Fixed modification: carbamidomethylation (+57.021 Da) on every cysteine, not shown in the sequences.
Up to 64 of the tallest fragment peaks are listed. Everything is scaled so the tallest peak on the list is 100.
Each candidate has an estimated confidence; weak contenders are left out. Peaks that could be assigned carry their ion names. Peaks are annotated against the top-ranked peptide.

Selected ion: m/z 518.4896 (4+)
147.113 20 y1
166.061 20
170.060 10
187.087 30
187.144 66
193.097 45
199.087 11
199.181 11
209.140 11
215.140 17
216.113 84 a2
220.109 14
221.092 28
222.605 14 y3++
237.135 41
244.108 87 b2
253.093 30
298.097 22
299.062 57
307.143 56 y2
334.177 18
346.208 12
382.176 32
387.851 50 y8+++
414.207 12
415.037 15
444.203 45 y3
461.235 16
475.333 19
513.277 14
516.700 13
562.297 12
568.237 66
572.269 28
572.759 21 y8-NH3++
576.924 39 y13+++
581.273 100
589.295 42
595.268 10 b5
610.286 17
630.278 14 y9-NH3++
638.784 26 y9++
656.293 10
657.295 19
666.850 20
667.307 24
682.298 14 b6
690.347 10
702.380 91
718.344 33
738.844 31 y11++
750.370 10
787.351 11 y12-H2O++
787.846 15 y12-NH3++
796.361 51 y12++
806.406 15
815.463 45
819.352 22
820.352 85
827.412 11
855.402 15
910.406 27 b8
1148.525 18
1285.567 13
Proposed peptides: {"GWVHDSIDYRFNHHCK": "confident"}
Mods: only the fixed ones
From protein: Tyrosine-protein kinase BAZ1B (BAZ1B, Q9UIG0)
Residues: 927-942
Organism: Homo sapiens
Residues the ladder does not order: G1-W2, Y9-H13
Looks chimeric with: GYILQDAAGK, 2+, precursor 518.28. Ions: b2 at 221.092 | b3 at 334.177 | y4 at 346.208 | y5 at 461.235 | y6 at 589.295 | b6 at 690.347 | y7 at 702.380 | y8 at 815.463

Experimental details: Sample from Homo sapiens. Digested with trypsin. The spectra were recorded with HCD fragmentation.